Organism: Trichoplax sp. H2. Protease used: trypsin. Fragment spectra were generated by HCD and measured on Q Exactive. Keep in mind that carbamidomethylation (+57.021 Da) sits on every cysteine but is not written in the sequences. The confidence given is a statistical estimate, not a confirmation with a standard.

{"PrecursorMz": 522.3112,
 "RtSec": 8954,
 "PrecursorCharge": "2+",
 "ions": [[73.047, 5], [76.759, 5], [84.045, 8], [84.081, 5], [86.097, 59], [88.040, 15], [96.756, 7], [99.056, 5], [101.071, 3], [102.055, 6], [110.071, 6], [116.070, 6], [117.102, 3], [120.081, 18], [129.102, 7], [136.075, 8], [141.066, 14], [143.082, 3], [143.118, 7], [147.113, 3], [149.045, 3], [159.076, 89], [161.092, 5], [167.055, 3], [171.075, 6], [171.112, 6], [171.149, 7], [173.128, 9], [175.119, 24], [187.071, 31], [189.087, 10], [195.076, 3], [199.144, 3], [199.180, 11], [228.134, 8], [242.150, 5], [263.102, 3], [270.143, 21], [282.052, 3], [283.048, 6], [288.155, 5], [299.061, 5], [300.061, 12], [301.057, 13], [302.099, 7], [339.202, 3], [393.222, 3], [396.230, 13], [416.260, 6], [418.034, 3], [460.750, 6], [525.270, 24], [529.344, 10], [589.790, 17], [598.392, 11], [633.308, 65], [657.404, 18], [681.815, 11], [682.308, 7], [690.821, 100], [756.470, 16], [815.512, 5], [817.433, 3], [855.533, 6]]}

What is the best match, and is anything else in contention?
STVVQLIQR (confidence 90%)

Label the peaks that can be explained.
Imm-L/I (86.097), y1 (175.119), b3-H2O (270.143), y5 (657.404), y6 (756.470), b2 (189.087), y4 (529.344), Imm-Q-NH3 (84.045), b2-H2O (171.075), y3 (416.260), y7 (855.533), a2 (161.092), b3 (288.155), Imm-Q (101.071)